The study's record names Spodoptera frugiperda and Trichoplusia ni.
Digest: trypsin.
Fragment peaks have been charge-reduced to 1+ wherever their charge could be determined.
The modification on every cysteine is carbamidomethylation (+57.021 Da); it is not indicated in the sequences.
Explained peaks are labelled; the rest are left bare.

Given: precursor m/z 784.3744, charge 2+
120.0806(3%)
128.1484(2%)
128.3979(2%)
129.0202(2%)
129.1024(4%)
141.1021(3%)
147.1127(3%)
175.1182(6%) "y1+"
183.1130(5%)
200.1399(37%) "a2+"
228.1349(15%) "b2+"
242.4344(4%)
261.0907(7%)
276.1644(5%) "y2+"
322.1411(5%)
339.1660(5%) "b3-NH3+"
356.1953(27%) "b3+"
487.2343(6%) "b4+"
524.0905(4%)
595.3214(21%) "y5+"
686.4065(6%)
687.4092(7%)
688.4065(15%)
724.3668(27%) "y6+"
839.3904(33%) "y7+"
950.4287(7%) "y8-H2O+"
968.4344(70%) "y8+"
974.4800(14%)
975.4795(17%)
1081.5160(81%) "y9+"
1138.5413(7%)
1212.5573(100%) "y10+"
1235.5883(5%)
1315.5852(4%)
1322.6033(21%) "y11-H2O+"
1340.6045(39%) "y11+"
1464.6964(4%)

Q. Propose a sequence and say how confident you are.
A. NLQMLEDEGYVTR
Conf.: confident, 99%

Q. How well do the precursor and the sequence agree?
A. Theoretical m/z = 784.3747, thus error = -0.4 ppm.

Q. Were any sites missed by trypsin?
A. None present.